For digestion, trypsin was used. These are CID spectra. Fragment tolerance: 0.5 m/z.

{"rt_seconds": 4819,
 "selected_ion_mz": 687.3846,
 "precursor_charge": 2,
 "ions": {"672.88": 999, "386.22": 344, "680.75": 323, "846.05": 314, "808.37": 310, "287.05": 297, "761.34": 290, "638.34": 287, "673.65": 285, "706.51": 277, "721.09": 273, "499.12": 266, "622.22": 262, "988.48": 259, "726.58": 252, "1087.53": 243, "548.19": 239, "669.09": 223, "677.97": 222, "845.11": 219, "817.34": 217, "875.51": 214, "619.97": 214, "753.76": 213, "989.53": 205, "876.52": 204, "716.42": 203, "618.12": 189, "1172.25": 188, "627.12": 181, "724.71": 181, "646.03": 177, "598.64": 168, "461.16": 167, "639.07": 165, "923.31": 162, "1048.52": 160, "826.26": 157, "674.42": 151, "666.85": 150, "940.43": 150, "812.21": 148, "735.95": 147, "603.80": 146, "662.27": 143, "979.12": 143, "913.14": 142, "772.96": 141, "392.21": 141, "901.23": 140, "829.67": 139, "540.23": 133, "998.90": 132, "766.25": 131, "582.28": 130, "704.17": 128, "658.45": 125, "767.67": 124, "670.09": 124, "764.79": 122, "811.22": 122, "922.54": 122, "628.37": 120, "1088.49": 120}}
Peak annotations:
mz,ion
287.05,b2
386.22,b3
461.16,y4
499.12,b4
548.19,y5
582.28,b5-H2O
808.37,b7-H2O
875.51,y8
988.48,y9
989.53,y9 iso1
1087.53,y10
1088.49,y10 iso1
Shortlist: {"[+57.0215]-NDVLTLLSSINK": 0.35}
Neutral mass: 1372.755 Da